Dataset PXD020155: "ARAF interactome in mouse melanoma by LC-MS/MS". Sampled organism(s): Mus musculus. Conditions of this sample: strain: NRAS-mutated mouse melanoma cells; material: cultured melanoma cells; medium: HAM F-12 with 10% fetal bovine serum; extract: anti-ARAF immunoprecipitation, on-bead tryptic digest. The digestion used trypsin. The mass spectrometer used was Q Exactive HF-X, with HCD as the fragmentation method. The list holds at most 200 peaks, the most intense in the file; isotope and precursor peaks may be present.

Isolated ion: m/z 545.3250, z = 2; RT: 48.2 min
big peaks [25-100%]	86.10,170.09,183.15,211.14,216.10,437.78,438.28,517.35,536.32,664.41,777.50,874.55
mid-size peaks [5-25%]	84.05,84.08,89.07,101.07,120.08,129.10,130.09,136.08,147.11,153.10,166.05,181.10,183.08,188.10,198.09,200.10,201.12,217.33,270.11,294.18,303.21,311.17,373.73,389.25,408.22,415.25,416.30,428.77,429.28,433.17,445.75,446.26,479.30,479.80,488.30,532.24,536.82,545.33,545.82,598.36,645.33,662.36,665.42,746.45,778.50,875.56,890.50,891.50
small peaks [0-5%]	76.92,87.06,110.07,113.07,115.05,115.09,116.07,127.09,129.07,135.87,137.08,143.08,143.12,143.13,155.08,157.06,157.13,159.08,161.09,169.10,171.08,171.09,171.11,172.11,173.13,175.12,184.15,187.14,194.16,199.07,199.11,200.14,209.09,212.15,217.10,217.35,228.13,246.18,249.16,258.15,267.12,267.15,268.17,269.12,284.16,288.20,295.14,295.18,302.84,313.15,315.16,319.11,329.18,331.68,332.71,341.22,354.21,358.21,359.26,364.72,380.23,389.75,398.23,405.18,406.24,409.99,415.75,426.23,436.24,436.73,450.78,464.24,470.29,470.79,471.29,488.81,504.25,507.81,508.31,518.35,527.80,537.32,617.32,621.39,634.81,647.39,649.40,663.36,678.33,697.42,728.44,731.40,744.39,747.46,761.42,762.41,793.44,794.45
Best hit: GGTPLFTLRK (99%)
Modified residues: none
Formula: C50H84N14O13
Monoisotopic mass: 1088.6342 Da
Share of listed intensity explained: 63%
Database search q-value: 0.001
Protein's organism: Mus musculus
Specificity: one end was not made by the enzyme
Interpreted peaks: 147.11 = y1; 303.21 = y2; 416.30 = y3; 517.35 = y4; 664.41 = y5; 332.71 = y5 2+; 777.50 = y6; 389.25 = y6 2+; 874.55 = y7; 437.78 = y7 2+; 488.30 = y8 2+; 115.05 = b2; 216.10 = b3; 313.15 = b4; 426.23 = b5; 129.10 = y1-H2O; 130.09 = y1-NH3; 647.39 = y5-NH3; 428.77 = y7-H2O 2+; 479.30 = y8-H2O 2+; 507.81 = y9-H2O 2+; 198.09 = b3-H2O; 295.14 = b4-H2O; 408.22 = b5-H2O; 87.06 = a2; 188.10 = a3; 536.32 = precursor-H2O 2+; 545.33 = precursor 2+; 159.08 = GT internal; 171.11 = TP-CO internal; 181.10 = TP-H2O internal; 183.15 = PL-CO internal; 199.11 = TP internal; 211.14 = PL internal; 358.21 = PLF internal; 728.44 = PLFTLR internal; 84.08 = imm K-NH3; 86.10 = imm L/I; 120.08 = imm F; 184.15 = PL-CO internal M+1; 212.15 = PL internal M+1; 217.10 = b3 M+1; 389.75 = y6 2+ M+1; 429.28 = y7-H2O 2+ M+1; 438.28 = y7 2+ M+1; 479.80 = y8-H2O 2+ M+1; 488.81 = y8 2+ M+1; 518.35 = y4 M+1; 536.82 = precursor-H2O 2+ M+1; 545.82 = precursor 2+ M+1; 665.42 = y5 M+1; 778.50 = y6 M+1; 875.56 = y7 M+1